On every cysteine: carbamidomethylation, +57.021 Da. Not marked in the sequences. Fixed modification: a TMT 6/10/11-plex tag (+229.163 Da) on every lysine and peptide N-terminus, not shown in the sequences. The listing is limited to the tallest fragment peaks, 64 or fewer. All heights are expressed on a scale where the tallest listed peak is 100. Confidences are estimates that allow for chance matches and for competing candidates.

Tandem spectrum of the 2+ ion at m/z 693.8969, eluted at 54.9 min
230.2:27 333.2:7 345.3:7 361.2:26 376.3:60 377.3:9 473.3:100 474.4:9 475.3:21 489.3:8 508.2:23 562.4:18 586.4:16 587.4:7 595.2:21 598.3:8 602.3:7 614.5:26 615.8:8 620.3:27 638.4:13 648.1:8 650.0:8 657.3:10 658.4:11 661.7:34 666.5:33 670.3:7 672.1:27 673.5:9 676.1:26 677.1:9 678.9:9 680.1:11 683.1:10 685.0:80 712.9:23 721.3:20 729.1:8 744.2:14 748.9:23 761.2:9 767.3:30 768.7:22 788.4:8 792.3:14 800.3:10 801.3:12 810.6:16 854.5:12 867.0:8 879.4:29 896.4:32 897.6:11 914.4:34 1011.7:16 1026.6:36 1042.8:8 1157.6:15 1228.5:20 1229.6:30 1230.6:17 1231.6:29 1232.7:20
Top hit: MFSATFPK (confidence 99%)
Modifications: only the fixed ones | Chemical formula: C60[13C]8H105N11[15N]2O15S | Monoisotopic mass: 1385.7783 Da | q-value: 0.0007 | Cleavage: one end was not made by the enzyme | Residues the ladder does not order: none
Peak annotations: y_2 (473.3); precursor-H2O 2+ (685.0); y_1 (376.3); y_7 (1026.6); b_6 (914.4); b_6-H2O (896.4); b_5 (767.3); y_6 (879.4); y_3 (620.3); b_1 or y_4 2+ (361.2); b_2 (508.2); b_3 (595.2); y_4 (721.3); y_5 (792.3); b_6-H2O isotope (897.6); y_1 isotope (377.3); y_2 isotope (474.4); a_1 (333.2); y_3-H2O (602.3)

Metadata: Species of origin: Homo sapiens. The sample: material: cells (streptavidin-enriched proximity-labeled proteins); genotype: doxycycline-inducible AT1R-APEX overexpression; extract: biotin-streptavidin enrichment; method: TMT multiplexed labeling, Orbitrap. Enzymatic digestion was performed using trypsin. MS/MS fragmentation: CID. The fragment scans are low resolution (about ±0.5 m/z).